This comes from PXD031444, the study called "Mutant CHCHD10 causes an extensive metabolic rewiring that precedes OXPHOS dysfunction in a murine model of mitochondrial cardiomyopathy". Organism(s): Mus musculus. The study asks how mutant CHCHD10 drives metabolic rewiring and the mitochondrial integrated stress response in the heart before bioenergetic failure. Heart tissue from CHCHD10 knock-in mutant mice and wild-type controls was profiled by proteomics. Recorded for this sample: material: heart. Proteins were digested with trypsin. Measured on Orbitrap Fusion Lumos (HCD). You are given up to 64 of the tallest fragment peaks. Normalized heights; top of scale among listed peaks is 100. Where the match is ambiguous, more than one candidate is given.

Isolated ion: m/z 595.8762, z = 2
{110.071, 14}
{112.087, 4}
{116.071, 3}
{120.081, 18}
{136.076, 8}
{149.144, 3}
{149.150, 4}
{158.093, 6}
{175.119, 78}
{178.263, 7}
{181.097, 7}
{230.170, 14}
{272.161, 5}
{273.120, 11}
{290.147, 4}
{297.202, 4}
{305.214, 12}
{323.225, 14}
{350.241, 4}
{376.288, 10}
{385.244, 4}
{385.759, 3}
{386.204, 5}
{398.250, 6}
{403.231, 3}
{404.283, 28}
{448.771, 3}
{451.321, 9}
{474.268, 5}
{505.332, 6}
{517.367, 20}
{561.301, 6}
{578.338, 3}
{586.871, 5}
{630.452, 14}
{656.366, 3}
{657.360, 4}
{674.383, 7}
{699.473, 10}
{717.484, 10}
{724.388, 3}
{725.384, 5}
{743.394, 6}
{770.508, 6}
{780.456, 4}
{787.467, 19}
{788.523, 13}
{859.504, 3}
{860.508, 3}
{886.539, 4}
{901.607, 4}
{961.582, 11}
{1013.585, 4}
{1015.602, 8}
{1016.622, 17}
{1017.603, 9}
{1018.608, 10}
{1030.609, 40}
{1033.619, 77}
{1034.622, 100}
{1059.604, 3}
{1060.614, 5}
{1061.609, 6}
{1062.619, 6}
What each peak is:
- y1 +R, 175.119
- y2 +D, 290.147
- y3 +L, 403.231
- y4 +A, 474.268
- y5 +S, 561.301
- y6 +L, 674.383
- y7 +L, 787.467
- b1 +[TMTpro]-V, 404.283
- b2 +L, 517.367
- b3 +L, 630.452
- b4 +S, 717.484
- b5 +A, 788.523
- b6 +L, 901.607
- y1-17, 158.093
- y2-17, 273.120
- y3-17, 386.204
- y6-17, 657.360
- b4-18, 699.473
- b5-18, 770.508
- a1, 376.288
- prec-18^2, 586.871
- LSA internal, 272.161
- LLSA internal, 385.244
- immonium R-17, 112.087
- whole tag, 305.214
Ranked matches:
#1 [TMTpro]-VLLSALDR (0.99)
Modified residues: a TMTpro tag on the N-terminus | Monoisotopic mass: 1189.7355 Da | Precursor error: +2.0 ppm | Matched intensity: 39% | Cleavages seen: 7 of 7 | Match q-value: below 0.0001 | Source protein: C-1-tetrahydrofolate synthase, cytoplasmic (Mthfd1, Q922D8) | Taxon: Mus musculus | Observed mass: 1189.738 Da | Order not fixed by the main ion series: none